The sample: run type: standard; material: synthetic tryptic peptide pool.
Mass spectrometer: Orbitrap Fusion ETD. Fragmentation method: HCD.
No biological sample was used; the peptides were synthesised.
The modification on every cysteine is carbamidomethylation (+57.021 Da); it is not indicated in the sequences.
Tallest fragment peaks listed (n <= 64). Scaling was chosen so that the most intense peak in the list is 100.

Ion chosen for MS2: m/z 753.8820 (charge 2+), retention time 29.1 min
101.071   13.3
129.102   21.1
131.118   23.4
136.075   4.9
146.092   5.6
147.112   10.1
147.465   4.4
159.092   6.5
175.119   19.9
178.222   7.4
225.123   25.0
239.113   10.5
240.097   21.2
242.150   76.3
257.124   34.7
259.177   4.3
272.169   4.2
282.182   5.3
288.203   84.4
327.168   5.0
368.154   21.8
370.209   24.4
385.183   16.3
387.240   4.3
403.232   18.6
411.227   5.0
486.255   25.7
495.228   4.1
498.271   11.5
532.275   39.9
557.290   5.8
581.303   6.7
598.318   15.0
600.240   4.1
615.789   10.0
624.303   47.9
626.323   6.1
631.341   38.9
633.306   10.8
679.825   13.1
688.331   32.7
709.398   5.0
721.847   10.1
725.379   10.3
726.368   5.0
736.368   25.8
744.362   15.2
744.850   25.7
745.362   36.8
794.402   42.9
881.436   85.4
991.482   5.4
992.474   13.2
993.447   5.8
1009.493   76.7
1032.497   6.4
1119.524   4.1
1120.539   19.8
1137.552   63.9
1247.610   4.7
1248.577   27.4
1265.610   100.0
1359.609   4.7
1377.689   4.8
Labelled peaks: 175.12 = y1, 288.20 = y2, 403.23 = y3, 532.28 = y4, 631.34 = y5, 794.40 = y6, 881.44 = y7, 1009.49 = y8, 1137.55 = y9, 1265.61 = y10, 633.31 = y10^2, 242.15 = b2, 370.21 = b3, 498.27 = b4, 626.32 = b5, 991.48 = y8-H2O, 992.47 = y8-NH3, 1247.61 = y10-H2O, 1248.58 = y10-NH3, 624.30 = y10-H2O^2, 688.33 = y11-H2O^2, 225.12 = b2-NH3, 745.36 = precursor-NH3^2, 257.12 = internal QQ, 385.18 = internal QQQ, 101.07 = imm. Q, 136.08 = imm. Y
Top candidate: IQQQQSYVEDLR (confidence 0.99)
Mods: none
Monoisotopic mass: 1505.7474 Da
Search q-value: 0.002
Precursor neutral mass: 1505.749 Da
Residues whose order the peaks leave open: I1-Q2